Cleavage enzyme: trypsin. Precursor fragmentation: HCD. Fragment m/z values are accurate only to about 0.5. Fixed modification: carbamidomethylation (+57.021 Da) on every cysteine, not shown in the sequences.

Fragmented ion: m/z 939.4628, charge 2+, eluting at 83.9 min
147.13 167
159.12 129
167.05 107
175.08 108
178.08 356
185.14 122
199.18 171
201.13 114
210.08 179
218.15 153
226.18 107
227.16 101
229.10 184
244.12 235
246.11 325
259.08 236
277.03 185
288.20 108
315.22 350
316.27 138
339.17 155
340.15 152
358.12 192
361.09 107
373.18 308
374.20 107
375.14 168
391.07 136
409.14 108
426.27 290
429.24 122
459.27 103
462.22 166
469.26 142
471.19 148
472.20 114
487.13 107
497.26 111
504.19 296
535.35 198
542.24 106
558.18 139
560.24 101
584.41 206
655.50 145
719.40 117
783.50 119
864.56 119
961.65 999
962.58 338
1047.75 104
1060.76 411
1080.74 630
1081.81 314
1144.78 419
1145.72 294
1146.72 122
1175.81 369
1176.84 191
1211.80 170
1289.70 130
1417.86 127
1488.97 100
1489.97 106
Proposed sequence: MNEEVMPSIQALGM[Oxidation]LAK
How sure: 99%
Other candidates: none in contention
Modified residues: oxidation on M14 | Formula: C79H136N20O26S3 | Theoretical neutral mass: 1876.9097 Da | Matched intensity: 22% | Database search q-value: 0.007 | Neutral mass: 1876.911 Da
Matched peaks:
y1 147.13
y5 535.35
y7 719.40
y10 1047.75
y11 1144.78
b2 246.11
b3 375.14
b4 504.19
y2-NH3 201.13
b2-NH3 229.10
b3-NH3 358.12
b4-NH3 487.13
y2 or a2 218.15
y11 13C 1145.72